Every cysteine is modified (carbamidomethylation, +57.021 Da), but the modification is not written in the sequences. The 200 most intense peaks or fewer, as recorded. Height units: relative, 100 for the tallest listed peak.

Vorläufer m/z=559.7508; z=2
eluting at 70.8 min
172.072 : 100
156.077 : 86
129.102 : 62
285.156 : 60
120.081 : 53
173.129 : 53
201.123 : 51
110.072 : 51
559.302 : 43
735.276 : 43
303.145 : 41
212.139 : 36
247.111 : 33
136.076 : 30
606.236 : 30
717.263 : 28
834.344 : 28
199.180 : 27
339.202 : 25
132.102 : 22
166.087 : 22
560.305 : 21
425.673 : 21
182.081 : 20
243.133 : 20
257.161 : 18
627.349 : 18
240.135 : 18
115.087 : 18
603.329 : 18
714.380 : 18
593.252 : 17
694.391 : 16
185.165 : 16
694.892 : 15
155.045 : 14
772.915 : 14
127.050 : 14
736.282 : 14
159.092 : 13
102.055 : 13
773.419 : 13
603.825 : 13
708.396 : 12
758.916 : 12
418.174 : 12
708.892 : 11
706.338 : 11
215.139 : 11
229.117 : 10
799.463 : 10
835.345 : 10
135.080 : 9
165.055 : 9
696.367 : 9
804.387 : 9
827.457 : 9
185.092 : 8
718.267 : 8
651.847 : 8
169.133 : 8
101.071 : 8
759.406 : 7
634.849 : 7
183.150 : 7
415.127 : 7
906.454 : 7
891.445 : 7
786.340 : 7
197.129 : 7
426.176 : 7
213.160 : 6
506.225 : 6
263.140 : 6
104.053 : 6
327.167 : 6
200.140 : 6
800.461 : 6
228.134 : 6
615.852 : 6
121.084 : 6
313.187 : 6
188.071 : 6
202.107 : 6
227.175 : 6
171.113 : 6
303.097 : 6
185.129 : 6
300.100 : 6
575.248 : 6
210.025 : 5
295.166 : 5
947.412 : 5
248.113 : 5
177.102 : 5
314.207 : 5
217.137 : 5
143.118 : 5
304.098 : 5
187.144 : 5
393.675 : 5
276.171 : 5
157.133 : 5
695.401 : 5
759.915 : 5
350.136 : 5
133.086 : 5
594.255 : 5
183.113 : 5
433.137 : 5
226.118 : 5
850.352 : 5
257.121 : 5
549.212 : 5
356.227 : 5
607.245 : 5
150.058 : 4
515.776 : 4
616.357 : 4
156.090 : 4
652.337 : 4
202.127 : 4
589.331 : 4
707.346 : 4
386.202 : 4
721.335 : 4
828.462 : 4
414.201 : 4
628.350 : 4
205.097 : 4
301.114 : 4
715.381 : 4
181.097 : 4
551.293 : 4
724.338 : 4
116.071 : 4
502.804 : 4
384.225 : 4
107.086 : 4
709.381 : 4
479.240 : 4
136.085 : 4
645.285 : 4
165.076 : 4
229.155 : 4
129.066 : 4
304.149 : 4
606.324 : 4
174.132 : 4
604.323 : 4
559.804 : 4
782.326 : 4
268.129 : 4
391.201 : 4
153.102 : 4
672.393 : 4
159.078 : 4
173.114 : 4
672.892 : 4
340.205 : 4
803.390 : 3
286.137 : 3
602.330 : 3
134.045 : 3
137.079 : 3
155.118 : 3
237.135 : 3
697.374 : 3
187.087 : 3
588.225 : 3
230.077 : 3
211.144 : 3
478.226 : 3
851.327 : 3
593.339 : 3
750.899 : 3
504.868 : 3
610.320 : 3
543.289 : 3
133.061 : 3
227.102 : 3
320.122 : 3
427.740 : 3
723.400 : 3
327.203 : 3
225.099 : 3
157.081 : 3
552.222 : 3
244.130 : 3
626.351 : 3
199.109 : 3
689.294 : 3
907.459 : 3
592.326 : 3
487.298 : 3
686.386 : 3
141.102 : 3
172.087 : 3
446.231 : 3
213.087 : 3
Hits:
1) GNLVEGMDFH	near certain, 99%
Formula: C48H71N13O16S
Error: +0.7 ppm
Share of listed intensity explained: 32%
Observed mass: 1117.487 Da
Peptide ends: one end was not made by the enzyme
Order taken from the database: G1-N2
Peak assignments:
102.055,imm(E)
104.053,imm(M)
110.072,imm(H)
120.081,imm(F)
121.084,imm(F) M+1
155.045,b_2-NH3
156.077,y_1
157.081,y_1 M+1
172.072,b_2
257.161,a_3
268.129,b_3-NH3
285.156,b_3
286.137,internal VEG
303.145,y_2
304.098,internal GMD
304.149,y_2 M+1
327.203,internal NLV
356.227,a_4
384.225,b_4
418.174,y_3
433.137,internal EGMD
549.212,y_4
588.225,y_5-H2O
606.236,y_5
607.245,y_5 M+1
717.263,y_6-H2O
718.267,y_6-H2O M+1
735.276,y_6
736.282,y_6 M+1
834.344,y_7
835.345,y_7 M+1

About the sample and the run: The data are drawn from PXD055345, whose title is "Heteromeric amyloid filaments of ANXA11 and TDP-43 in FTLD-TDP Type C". Derived from Homo sapiens. Conditions of this sample: material: prefrontal cortex, sarkosyl-insoluble filament extract; clinical group: FTLD-TDP type C; extract: sarkosyl-insoluble, chymotrypsin digest; fraction: 3. The peptides come from proteins digested with chymotrypsin. Instrument and fragmentation method: Q Exactive Plus, HCD.